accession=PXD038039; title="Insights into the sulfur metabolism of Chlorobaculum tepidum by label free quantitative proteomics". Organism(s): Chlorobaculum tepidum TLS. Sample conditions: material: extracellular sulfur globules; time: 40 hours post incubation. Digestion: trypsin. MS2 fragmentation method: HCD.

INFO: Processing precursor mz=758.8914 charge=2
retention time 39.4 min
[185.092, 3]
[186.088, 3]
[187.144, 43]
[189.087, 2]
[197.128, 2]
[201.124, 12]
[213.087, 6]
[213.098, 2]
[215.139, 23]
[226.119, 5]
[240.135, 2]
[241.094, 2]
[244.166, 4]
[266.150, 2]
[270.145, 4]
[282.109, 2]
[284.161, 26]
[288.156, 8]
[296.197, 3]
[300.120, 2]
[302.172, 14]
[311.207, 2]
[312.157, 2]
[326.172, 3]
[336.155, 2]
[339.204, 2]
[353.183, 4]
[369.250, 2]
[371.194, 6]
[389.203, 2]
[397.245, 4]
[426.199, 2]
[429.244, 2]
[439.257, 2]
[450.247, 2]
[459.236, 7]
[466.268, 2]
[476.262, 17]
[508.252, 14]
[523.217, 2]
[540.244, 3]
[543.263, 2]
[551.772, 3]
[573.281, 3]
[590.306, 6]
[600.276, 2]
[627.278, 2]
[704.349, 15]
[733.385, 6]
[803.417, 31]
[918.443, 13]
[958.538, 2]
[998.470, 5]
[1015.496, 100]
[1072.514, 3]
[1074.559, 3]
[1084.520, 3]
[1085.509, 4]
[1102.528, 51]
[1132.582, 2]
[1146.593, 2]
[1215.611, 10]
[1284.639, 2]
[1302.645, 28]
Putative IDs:
1. TLSLSPDVNNPGFR (prob. 0.99)
Modifications: none; Theoretical neutral mass: 1515.7682 Da; Share of listed intensity explained: 86%; Cleavages seen: 9 of 13; Protein match: Methionine synthase (metH, Q8KBD1); Location: 136-149; Taxon: Chlorobaculum tepidum; Observed mass: 1515.768 Da
What each peak is: y9 1015.496, y10 1102.528, a2 187.144, y7 803.417, y12 1302.645, b3-H2O 284.161, b2 215.139, y4 476.262, y6 704.349, b3 302.172, y9²⁺ 508.252, y8 918.443, LS internal 201.124, y11 1215.611, SLS internal 288.156, y4-NH3 459.236, y5 590.306, PD internal 213.087, y9-NH3 998.470, b4-H2O 397.245, y10-NH3 1085.509, SLS-H2O internal 270.145, y10²⁺ 551.772, SP internal 185.092, PDVNN internal 540.244, y10-H2O 1084.520, y5-NH3 573.281, SPD internal 300.120, PDVN internal 426.199, y12-H2O 1284.639, PDV internal 312.157, SPD-H2O internal 282.109, b2-H2O 197.128